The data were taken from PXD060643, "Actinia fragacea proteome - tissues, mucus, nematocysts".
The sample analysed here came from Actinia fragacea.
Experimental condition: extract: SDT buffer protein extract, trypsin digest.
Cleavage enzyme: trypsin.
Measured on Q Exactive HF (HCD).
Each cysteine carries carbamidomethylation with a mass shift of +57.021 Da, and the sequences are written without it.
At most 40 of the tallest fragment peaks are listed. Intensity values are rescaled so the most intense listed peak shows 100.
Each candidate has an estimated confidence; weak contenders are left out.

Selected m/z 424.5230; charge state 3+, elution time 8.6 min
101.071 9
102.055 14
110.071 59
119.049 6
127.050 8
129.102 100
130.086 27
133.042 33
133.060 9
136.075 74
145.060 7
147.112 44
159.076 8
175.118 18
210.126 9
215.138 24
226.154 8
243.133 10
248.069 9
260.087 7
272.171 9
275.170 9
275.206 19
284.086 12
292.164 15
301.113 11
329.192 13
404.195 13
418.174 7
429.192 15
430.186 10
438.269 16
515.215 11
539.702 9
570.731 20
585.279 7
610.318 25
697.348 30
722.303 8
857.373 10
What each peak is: 147.112 (y1), 275.206 (y2), 438.269 (y3), 610.318 (y5), 697.348 (y6), 857.373 (y7), 429.192 (y7^2), 515.215 (y9^2), 243.133 (b2), 129.102 (y1-H2O), 130.086 (y1-NH3), 570.731 (y10-H2O^2), 215.138 (a2), 127.050 (int SG-H2O), 145.060 (int SG), 248.069 (int CS), 260.087 (int SGD), 292.164 (int YK), 102.055 (Imm-E), 133.042 (Imm-C(cam)), 136.075 (Imm-Y)
Best match: IEGDCSGDYKK
P(correct): 99%
Mods: only the fixed ones
Precursor error: -2.2 ppm
Matched intensity: 69%
Backbone bonds with an ion: 7 of 10
Protein: Annexin (LOC116308481, A0A6P8JAL5)
Location: 512-522
Measured neutral mass: 1270.547 Da
Cleavage: one end was not made by the enzyme
Order not fixed by the main ion series: I1-E2, G3-D4, G7-D8